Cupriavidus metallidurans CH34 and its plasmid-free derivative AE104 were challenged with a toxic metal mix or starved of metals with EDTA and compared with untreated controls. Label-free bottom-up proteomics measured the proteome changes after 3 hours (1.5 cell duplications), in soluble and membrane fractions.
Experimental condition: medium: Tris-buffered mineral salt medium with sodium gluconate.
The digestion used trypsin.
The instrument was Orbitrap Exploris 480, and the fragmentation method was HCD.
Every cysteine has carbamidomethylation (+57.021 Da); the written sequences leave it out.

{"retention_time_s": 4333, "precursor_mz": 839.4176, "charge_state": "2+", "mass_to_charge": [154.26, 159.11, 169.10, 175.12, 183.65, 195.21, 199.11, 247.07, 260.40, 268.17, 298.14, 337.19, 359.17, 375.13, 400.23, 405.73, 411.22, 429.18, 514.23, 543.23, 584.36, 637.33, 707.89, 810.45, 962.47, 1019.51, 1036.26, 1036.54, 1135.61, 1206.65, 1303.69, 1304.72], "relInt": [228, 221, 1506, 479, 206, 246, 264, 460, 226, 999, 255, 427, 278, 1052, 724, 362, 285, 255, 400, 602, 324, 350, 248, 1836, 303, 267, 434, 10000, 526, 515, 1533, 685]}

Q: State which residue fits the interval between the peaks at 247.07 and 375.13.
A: Subtraction gives 128.06, which matches the residue mass of glutamine (Q) (128.06).

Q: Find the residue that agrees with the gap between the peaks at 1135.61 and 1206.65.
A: Observed difference: 71.04. Matching residue: alanine (A). Residue mass: 71.04.

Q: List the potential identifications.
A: MDQPAVPEPEALPAGR, 99%

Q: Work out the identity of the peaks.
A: 169.10 internal PA, 175.12 y1, 247.07 b2, 268.17 internal PAV, 298.14 internal PEA, 375.13 b3, 400.23 y4, 405.73 y8 2+, 411.22 internal PEAL, 543.23 b5, 584.36 y6, 810.45 y8, 1019.51 y10-NH3, 1036.54 y10, 1135.61 y11, 1206.65 y12, 1303.69 y13

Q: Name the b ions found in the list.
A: b2, b3 and b5.

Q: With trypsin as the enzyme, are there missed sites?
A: None present.

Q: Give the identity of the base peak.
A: The peak at m/z 1036.54 belongs to y10, i.e. the last 10 residues (PEPEALPAGR), charge 1+.